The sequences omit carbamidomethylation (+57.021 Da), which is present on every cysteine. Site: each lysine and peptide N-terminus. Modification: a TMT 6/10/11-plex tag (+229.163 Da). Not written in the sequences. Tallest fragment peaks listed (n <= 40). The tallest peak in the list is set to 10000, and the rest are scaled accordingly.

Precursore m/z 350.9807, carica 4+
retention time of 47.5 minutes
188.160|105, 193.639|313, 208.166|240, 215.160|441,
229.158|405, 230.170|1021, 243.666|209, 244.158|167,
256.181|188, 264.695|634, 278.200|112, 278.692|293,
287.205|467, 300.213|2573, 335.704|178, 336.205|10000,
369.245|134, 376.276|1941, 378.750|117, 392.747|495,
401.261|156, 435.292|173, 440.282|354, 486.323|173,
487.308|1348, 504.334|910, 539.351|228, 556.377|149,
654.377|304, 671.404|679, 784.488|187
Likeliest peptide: RAVDLIQK [near certain, 99%]
Molecular formula: C57[13C]8H115N15[15N]2O16
Calculated mass: 1399.8917 Da
Intensity explained: 77%
Cleavages seen: 7 of 7
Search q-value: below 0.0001
Neutral mass: 1399.894 Da
Ion assignments:
193.639 b1++
229.158 b2++
230.170 intact tag
244.158 y2-NH3++
278.692 b3++
336.205 b4++
376.276 y1
392.747 b5++
440.282 b2-NH3
486.323 y2-H2O
487.308 y2-NH3
504.334 y2
539.351 b3-NH3
556.377 b3
654.377 b4-NH3
671.404 b4
784.488 b5

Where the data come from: The sample derives from Homo sapiens. Sample conditions: run type: fraction series; material: cells; fraction: 6. The digest was prepared with trypsin. Instrument = Q Exactive HF; fragmentation = HCD.